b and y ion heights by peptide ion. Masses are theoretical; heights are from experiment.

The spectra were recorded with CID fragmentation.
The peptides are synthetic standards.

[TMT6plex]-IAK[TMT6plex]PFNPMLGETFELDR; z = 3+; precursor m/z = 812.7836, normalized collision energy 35
(343.254,13) b1
(386.278,39) b3^2+
(403.230,8) y3
(414.291,9) b2
(434.805,1) b4^2+
(455.219,2) y7^2+
(508.339,14) b5^2+
(532.273,4) y4
(540.272,1) y9^2+
(565.360,100) b6^2+
(605.792,1) y10^2+
(613.887,25) b7^2+
(654.319,5) y11^2+
(679.341,86) y5
(711.340,2) y12^2+
(735.949,63) b9^2+
(764.460,22) b10^2+
(771.549,25) b3
(780.389,31) y6
(784.874,2) y13^2+
(828.981,25) b11^2+
(833.401,2) y14^2+
(879.505,14) b12^2+
(909.431,5) y7
(953.039,4) b13^2+
(966.453,54) y8
(1012.030,4) y15^2+
(1015.670,6) b5
(1017.560,38) b14^2+
(1047.548,31) y16^2+
(1074.102,3) b15^2+
(1079.537,30) y9
(1129.713,19) b6
(1131.616,68) b16^2+
(1210.577,6) y10
(1307.630,43) y11
(1357.807,2) b8
(1421.673,5) y12
(1470.891,2) b9
(1665.794,15) y14

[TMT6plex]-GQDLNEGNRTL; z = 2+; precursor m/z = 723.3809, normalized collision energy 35
(287.192,4) b1
(389.251,3) y3
(415.250,7) b2
(458.746,5) y8^2+
(503.294,1) y4
(516.259,2) y9^2+
(530.277,100) b3
(560.315,34) y5
(580.289,2) y10^2+
(607.310,39) b9^2+
(643.361,20) b4
(657.834,20) b10^2+
(689.358,7) y6
(757.404,13) b5
(803.401,9) y7
(886.447,34) b6
(916.485,83) y8
(943.468,5) b7
(1031.512,5) y9
(1057.511,5) b8
(1159.570,2) y10

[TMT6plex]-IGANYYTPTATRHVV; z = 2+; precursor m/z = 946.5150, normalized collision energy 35
(343.254,15) b1
(354.214,4) y3
(400.276,13) b2
(471.313,14) b3
(510.315,9) y4
(585.356,34) b4
(611.362,9) y5
(654.341,1) y11^2+
(682.399,6) y6
(711.362,3) y12^2+
(746.881,4) y13^2+
(748.419,50) b5
(769.912,64) b12^2+
(775.392,3) y14^2+
(783.447,5) y7
(838.441,64) b13^2+
(880.500,71) y8
(887.976,100) b14^2+
(911.482,47) b6
(981.548,33) y9
(1012.530,61) b7
(1144.611,38) y10
(1210.631,7) b9
(1281.668,9) b10
(1307.674,17) y11
(1382.715,5) b11
(1421.717,17) y12
(1492.754,6) y13
(1538.816,5) b12
(1549.776,42) y14